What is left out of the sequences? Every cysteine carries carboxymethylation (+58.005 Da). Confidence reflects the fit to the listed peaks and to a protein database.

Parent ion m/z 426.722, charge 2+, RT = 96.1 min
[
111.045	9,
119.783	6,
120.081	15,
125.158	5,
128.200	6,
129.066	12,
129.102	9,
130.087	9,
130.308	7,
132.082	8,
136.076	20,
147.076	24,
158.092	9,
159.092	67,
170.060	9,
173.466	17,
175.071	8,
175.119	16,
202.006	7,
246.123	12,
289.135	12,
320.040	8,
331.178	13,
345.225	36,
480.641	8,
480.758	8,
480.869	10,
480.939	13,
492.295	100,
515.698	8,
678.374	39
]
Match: SSWFGLR
Est. probability: 98%
PTMs: none; Elemental formula: C40H57N11O10; Share of listed intensity explained: 62%; Cleavages seen: 4 of 6; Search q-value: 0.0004; Protein: Rab11 family-interacting protein 5 (RAB11FIP5, Q9BXF6); Residues: 507-513; Species: Homo sapiens; Precursor neutral mass: 851.429 Da
Fragment assignments: 120.081 F immonium, 147.076 a(2), 158.092 y(1)-NH3, 159.092 W immonium, 175.071 b(2), 175.119 y(1), 331.178 y(5)-NH3²⁺, 345.225 y(3), 492.295 y(4), 678.374 y(5)

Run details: Species of origin: Homo sapiens. The sample: material: immortalized podocytes, streptavidin pulldown; treatment: BioID bait Rac1; genotype: nucleotide-free mutant. Digestion enzyme: trypsin. The instrument in this experiment was Orbitrap Fusion.